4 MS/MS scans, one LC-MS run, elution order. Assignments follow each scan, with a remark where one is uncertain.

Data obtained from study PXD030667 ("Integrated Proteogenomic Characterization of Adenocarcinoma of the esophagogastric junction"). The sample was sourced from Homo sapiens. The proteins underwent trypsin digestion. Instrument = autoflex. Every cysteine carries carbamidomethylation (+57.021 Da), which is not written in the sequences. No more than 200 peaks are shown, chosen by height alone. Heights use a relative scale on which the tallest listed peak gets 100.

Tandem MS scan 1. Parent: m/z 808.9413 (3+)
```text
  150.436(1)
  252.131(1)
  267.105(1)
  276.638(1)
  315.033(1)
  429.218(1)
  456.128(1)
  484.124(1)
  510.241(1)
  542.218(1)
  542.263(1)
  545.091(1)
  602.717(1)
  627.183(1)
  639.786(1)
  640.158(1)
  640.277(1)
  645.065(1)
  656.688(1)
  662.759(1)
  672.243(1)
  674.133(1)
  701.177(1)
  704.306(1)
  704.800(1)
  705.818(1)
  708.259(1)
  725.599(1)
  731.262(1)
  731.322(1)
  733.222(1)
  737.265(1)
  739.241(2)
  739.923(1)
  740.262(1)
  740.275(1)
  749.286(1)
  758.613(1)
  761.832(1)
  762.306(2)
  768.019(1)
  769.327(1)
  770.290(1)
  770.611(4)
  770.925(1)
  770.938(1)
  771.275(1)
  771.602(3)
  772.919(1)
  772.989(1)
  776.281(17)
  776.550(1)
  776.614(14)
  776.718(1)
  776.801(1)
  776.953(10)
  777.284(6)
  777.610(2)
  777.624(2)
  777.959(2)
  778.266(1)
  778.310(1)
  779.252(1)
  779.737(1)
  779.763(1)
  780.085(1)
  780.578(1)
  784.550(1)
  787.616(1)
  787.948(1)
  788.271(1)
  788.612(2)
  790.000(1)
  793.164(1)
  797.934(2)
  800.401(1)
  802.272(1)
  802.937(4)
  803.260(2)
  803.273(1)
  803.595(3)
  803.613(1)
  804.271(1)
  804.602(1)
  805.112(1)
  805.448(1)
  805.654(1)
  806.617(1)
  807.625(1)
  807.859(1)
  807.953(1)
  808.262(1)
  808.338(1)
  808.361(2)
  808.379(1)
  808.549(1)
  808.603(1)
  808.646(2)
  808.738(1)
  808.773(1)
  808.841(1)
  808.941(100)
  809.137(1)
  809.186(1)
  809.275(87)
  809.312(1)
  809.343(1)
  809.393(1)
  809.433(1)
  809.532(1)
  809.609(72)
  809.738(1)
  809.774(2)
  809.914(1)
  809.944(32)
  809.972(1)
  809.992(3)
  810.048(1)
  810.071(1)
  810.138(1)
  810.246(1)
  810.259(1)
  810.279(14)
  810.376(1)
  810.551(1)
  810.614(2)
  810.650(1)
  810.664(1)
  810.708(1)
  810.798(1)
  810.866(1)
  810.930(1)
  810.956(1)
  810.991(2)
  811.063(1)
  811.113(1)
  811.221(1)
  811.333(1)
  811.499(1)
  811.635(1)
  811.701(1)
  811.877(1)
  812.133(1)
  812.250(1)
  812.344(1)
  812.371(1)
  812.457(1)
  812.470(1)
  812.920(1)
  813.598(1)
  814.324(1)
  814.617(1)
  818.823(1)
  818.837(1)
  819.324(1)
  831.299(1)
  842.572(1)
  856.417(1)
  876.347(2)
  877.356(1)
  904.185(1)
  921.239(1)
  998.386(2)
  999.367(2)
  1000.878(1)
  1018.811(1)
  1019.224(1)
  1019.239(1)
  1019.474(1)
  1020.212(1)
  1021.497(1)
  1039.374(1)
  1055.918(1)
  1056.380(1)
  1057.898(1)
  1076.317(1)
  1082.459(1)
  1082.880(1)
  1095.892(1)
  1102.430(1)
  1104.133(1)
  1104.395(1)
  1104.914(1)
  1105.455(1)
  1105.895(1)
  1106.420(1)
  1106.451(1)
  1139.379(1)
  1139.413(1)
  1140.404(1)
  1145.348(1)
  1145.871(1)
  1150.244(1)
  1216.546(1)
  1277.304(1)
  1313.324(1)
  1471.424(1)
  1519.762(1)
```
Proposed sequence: M(ox)S(ph)DDEDDDEEEYGKEEHEK
Est. probability: 99%
Runners-up: n/a
Bonds covered: 11 of 18
Peaks accounted for: y8^2+ = 510.24, y4 = 542.26, b4 = 545.09, b5 = 674.13, precursor-98^3+ = 776.28, precursor-98^3+ 13C = 776.61, precursor-98^3+ 13C2 = 776.95, precursor-98^3+ 13C3 = 777.28, precursor-64^3+ = 787.62, precursor-64^3+ 13C = 787.95, precursor-18^3+ = 802.94, precursor-17^3+ = 803.26, precursor-18^3+ 13C = 803.27, precursor-17^3+ 13C = 803.60, precursor-18^3+ 13C2 = 803.61, precursor^3+ = 808.94, precursor^3+ 13C = 809.28, y13^2+ = 818.84, y7 = 856.42, y14^2+ = 876.35, b7 = 904.19, b8-98 = 921.24, y16^2+ = 998.39, b8 = 1019.22, y8 = 1019.47, y18^2+ = 1139.38, b10 = 1277.30, b12-98 = 1471.42

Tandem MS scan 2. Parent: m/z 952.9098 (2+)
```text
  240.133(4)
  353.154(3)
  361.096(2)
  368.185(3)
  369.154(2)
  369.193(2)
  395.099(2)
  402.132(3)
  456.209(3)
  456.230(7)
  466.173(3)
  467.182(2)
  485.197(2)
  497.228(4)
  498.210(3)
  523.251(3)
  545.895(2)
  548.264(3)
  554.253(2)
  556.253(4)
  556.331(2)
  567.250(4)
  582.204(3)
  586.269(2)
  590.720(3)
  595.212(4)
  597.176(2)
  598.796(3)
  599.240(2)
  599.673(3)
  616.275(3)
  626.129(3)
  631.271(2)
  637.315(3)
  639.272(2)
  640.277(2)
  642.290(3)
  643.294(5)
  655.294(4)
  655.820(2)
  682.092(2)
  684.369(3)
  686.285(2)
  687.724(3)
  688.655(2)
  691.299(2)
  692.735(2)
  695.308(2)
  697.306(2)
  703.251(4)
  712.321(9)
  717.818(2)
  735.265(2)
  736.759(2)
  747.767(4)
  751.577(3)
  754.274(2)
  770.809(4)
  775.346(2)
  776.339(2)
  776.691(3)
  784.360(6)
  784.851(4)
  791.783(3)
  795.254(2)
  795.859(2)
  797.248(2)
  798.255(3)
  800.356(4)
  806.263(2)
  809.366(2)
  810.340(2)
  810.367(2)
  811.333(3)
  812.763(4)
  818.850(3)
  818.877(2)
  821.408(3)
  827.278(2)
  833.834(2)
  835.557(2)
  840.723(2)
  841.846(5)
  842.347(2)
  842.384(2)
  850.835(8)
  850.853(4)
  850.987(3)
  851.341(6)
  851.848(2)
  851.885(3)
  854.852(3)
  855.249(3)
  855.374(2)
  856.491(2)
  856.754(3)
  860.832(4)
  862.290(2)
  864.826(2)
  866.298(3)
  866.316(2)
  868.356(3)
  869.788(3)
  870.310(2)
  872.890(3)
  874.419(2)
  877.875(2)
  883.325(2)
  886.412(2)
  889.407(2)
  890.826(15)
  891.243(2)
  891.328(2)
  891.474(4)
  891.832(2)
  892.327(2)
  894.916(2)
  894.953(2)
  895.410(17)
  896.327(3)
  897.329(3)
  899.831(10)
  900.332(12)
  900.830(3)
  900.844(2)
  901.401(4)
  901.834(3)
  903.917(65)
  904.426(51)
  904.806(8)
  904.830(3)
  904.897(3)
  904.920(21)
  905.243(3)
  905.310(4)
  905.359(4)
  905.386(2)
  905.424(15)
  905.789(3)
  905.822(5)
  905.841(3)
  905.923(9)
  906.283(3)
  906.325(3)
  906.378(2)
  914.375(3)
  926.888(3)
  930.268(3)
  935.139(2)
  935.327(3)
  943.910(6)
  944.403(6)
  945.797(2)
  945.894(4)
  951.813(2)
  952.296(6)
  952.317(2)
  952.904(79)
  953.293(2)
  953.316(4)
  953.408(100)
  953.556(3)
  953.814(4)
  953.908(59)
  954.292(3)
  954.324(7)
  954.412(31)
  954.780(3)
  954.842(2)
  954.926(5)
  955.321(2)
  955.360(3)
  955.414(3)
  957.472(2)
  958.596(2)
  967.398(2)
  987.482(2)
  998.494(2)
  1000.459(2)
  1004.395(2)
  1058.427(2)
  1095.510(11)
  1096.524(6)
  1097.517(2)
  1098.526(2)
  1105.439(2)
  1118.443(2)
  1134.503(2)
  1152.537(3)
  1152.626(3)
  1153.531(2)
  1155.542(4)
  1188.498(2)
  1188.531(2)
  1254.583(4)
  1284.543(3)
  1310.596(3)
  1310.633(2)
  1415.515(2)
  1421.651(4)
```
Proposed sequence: GLS(ph)QEGTGPPTSAGEGHSR
Est. probability: 99%
Runners-up: n/a
Bonds covered: 9 of 18
Peaks accounted for: b3-98 = 240.13, b4-98 = 368.19, y4 = 456.23, b4 = 466.17, b5-98 = 497.23, y11^2+ = 548.26, b6-98 = 554.25, y5-18 = 567.25, b5 = 595.21, y6 = 642.29, b7-98 = 655.29, y7-18 = 695.31, b8-98 = 712.32, b7-18 = 735.27, y16-18^2+ = 775.35, y16^2+ = 784.36, y8 = 800.36, b9-98 = 809.37, b9-98 13C = 810.37, y17-98^2+ = 818.88, y9 = 901.40, precursor-98^2+ = 903.92, precursor-98^2+ 13C = 904.43, precursor-18^2+ = 943.91, precursor^2+ = 952.90, precursor^2+ 13C = 953.41, precursor^2+ 13C2 = 953.91, precursor^2+ 13C3 = 954.41, b10 = 1004.40, y11 = 1095.51, b11 = 1105.44, y12-18 = 1134.50, y12 = 1152.54, y12 13C = 1153.53, y14 = 1310.60, y15-18 = 1421.65

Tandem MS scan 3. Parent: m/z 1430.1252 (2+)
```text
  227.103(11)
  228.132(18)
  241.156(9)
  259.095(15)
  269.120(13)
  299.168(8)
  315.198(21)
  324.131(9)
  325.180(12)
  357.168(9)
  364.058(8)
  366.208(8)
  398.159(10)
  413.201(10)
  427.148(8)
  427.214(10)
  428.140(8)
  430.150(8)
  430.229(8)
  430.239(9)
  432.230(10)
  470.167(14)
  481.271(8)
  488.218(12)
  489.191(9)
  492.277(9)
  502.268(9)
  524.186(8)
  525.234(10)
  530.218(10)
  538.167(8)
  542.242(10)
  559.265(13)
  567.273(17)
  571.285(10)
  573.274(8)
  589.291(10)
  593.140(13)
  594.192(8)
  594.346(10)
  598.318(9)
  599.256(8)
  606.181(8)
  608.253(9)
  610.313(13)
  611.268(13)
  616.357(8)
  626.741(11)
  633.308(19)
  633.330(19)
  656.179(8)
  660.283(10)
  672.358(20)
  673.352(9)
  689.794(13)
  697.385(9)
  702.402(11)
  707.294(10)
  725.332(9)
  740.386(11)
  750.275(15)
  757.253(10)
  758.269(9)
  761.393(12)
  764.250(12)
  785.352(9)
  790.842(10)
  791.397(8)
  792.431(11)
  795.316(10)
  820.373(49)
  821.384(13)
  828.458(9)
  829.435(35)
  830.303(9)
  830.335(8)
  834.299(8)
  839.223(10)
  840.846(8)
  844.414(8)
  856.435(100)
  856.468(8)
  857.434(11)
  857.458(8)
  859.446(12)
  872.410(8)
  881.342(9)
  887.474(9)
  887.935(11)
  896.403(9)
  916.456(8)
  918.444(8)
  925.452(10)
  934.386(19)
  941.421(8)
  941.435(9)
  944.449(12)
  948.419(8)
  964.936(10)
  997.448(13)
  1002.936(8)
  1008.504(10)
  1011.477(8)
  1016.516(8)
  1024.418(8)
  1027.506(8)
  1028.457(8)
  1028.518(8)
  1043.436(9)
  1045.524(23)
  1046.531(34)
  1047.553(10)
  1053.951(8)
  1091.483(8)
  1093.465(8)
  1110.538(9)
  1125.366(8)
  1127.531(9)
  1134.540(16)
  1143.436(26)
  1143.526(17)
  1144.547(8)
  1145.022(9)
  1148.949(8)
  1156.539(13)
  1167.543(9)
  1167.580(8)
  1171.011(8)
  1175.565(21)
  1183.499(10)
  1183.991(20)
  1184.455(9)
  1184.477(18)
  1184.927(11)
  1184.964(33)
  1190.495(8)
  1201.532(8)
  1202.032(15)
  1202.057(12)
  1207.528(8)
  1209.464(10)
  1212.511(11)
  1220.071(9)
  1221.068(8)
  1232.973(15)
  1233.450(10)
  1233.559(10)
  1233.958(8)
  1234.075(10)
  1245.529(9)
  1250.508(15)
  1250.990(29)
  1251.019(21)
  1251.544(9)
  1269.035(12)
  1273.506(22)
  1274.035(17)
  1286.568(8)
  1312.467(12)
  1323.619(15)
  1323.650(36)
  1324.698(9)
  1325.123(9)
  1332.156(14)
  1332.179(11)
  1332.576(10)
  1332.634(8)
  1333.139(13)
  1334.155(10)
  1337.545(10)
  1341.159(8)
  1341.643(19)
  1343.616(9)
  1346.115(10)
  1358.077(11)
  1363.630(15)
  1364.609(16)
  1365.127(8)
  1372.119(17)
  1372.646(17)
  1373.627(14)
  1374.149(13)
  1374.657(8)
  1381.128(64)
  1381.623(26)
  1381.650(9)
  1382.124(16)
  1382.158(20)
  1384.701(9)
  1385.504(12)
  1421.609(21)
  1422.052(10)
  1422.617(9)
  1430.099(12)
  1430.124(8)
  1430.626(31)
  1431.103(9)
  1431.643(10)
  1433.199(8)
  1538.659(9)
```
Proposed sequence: KPWTCFPKPSNS(ph)QPTS(ph)PSLEDPAK
Est. probability: 50%
Runners-up: KPWTCFPKPS(ph)NSQPTS(ph)PSLEDPAK, probability 20%; KPWTCFPKPSNSQPT(ph)S(ph)PSLEDPAK, probability 5%; KPWTCFPKPS(ph)NS(ph)QPTSPSLEDPAK, probability 5%
Peaks accounted for, taking the likeliest candidate: y3 = 315.20, y4-17 = 413.20, int PSLE = 427.21, y4 = 430.23, y5-17 = 542.24, y5 = 559.27, y6 = 672.36, y13-17^2+ = 750.28, b6 = 820.37, b6 13C = 821.38, y8 = 856.44, y8 13C = 857.43, y9-98 = 925.45, b8-18 = 1027.51, b8-18 13C = 1028.52, b8 = 1045.52, y12-17 = 1332.58, precursor-98^2+ = 1381.13, precursor-98^2+ 13C = 1381.62, precursor-98^2+ 13C2 = 1382.12, precursor-17^2+ = 1421.61

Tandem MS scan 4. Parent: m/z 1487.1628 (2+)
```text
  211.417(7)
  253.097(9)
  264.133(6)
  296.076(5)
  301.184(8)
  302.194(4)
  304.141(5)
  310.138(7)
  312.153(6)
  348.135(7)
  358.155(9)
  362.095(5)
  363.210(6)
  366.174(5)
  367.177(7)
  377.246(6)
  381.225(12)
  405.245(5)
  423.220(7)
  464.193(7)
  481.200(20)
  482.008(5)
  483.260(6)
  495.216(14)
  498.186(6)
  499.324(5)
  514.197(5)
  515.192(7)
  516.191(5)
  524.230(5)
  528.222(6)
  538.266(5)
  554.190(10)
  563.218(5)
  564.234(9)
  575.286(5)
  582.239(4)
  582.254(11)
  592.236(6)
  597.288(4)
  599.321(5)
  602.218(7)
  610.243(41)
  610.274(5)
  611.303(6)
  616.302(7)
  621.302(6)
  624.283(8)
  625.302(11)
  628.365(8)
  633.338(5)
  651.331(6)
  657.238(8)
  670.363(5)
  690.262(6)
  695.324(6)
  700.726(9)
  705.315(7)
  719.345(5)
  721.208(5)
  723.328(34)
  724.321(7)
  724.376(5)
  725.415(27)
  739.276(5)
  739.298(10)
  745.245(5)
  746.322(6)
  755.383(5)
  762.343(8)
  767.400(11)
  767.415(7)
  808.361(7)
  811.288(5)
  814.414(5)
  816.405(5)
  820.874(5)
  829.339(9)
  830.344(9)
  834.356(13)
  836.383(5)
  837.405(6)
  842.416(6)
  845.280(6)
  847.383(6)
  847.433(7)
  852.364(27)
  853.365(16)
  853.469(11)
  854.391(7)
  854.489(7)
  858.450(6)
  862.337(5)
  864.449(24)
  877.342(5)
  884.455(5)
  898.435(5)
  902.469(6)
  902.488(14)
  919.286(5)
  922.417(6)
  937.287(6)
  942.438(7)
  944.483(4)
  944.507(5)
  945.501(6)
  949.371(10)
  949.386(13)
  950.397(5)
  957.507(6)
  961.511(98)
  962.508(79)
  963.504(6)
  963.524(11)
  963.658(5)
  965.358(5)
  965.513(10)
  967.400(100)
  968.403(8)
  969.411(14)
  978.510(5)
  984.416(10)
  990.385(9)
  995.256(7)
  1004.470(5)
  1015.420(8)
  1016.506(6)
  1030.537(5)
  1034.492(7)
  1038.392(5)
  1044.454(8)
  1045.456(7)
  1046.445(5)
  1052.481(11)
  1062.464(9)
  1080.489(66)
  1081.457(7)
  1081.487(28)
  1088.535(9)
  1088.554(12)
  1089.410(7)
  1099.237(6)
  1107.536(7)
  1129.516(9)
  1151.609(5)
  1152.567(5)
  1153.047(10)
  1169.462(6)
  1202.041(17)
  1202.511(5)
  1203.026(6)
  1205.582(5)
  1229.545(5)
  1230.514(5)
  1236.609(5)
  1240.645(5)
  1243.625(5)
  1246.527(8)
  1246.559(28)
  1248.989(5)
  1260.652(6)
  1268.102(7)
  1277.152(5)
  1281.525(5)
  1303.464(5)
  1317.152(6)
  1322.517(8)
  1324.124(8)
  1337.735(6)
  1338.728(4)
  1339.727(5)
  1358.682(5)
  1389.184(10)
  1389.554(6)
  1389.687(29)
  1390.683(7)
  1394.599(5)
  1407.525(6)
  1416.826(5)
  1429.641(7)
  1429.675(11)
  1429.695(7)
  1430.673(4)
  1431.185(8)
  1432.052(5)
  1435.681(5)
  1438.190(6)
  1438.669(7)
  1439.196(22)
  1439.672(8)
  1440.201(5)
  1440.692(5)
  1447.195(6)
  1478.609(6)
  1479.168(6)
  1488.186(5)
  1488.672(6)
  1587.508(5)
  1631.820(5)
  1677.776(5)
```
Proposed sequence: EVHDELEDLPS(ph)PPPPLS(ph)PPPTTSPHK
Est. probability: 90%
Runners-up: n/a
Bonds covered: 12 of 25
Peaks accounted for: y3-18 = 363.21, b3 = 366.17, y3 = 381.23, int PPPL = 405.25, b4 = 481.20, int HDEL = 495.22, b5-18 = 592.24, b5 = 610.24, b6-18 = 705.32, b6 = 723.33, y7 = 767.40, b7-18 = 834.36, y8-17 = 847.43, b7 = 852.36, b7 13C = 853.37, y8 = 864.45, y17-98^2+ = 898.44, y9-17 = 944.48, b8-18 = 949.39, b8-18 13C = 950.40, y9 = 961.51, y9 13C = 962.51, y9 13C2 = 963.50, b8 = 967.40, b8 13C = 968.40, y10-98 = 1030.54, b18-18^2+ = 1046.45, y19-18^2+ = 1052.48, b9-18 = 1062.46, b9 = 1080.49, b9 13C = 1081.49, y12-98 = 1240.65, b11-98 = 1246.56, y24-98^2+ = 1324.12, y13-98 = 1337.74, y13-98 13C = 1338.73, y13-98 13C2 = 1339.73, y13 = 1435.68, precursor-98^2+ = 1438.19